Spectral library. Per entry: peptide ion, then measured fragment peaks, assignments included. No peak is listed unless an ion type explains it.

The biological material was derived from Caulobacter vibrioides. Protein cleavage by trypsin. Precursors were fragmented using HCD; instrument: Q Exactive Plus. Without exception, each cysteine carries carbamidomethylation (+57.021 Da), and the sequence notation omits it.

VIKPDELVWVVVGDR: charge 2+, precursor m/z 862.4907
175.119 13 y1
185.165 29 a2
213.160 9 b2
226.156 5 int(KP)
242.186 9 int(IK)
342.130 3 int(PDE)
455.212 8 int(PDEL)
644.372 4 y6
692.365 3 y12++
756.414 27 y13++
756.915 32 y13++ M+1
830.446 15 y7
929.521 11 y8
1042.613 5 y9
1171.651 11 y10
1286.679 9 y11
1383.726 100 y12
Match confidence: 99%

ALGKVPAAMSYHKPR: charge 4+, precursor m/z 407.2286
136.076 30 Y immonium
157.134 100 a2
158.093 8 y1-NH3
175.119 56 y1
185.128 8 b2
240.135 46 int(PAA)
269.166 9 y4++
272.171 45 y2
285.192 29 int(GKV)
386.534 10 y10+++
398.276 22 int(LGKV)
400.266 24 y3
459.736 20 y7++
495.253 43 y8++
530.774 32 y9++
537.324 28 y4
579.299 88 y10++
628.833 10 y11++
700.383 12 y5
787.417 43 y6
918.462 22 y7
989.498 11 y8
1060.529 13 y9
Match confidence: 99%

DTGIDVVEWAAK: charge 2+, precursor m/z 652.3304
147.112 15 y1
189.087 20 a2
199.070 22 b2-H2O
217.083 15 b2
218.150 18 y2
256.093 100 b3-H2O
274.103 45 b3
475.262 35 y4
703.377 25 y6
917.470 76 y8
Match confidence: 99%